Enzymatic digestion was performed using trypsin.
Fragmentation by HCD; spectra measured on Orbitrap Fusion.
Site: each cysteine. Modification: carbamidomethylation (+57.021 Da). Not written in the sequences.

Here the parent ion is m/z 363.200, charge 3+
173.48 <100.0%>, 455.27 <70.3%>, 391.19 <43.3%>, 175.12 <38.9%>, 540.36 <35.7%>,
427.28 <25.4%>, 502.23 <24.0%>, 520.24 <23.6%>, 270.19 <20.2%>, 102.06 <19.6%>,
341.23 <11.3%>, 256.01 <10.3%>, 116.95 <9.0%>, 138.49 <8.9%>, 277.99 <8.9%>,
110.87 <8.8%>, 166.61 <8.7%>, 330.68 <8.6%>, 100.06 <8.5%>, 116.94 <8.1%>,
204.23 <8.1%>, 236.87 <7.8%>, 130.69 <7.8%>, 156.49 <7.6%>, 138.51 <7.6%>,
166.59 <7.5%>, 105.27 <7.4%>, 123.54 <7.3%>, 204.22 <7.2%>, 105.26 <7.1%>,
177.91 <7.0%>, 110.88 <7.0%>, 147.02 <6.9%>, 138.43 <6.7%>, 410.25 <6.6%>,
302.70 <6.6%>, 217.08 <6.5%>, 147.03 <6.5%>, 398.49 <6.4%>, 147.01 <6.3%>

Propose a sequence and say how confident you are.
RIANLESER [almost certain]

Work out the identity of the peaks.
{"175.12": "y1", "391.19": "y3", "520.24": "y4", "270.19": "b2", "341.23": "b3", "455.27": "b4", "502.23": "y4-H2O", "427.28": "a4", "102.06": "imm E"}

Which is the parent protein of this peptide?
ATP synthase subunit b (atpF, Q72E00), residues 81 to 89.

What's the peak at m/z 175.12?
m/z 175.12 = y1; the last residue (R), charge 1+.

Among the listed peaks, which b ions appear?
b2, b3 and b4.